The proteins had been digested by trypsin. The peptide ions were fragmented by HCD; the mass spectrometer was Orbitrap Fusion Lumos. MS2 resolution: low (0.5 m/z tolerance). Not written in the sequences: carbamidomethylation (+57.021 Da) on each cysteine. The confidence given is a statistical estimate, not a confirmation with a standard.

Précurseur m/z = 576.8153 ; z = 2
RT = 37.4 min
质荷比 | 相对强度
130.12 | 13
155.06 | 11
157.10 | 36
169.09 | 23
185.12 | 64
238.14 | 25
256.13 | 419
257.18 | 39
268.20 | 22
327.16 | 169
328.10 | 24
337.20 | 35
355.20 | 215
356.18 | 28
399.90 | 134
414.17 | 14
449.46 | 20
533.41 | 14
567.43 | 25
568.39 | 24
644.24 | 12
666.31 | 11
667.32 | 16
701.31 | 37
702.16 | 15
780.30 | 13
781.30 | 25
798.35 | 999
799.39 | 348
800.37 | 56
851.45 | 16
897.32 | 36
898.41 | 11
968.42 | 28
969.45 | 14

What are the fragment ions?
mz,ion
701.31,y7
798.35,y8
399.90,y8^2
897.32,y9
968.42,y10
185.12,b2
256.13,b3
355.20,b4
781.30,y8-NH3
238.14,b3-H2O
337.20,b4-H2O
327.16,a4
356.18,b4 M+1
702.16,y7 M+1
799.39,y8 M+1
898.41,y9 M+1
969.45,y10 M+1

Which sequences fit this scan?
SPAVPGGAMPIR - near certain, 99%

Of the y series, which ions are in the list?
y7, y8, y9 and y10.

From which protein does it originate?
Basement membrane-specific heparan sulfate proteoglycan core protein (A0A481BCW8), residues 2732 to 2743 (shared; other genes: 12).

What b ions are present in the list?
b2, b3 and b4.

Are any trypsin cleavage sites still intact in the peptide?
None.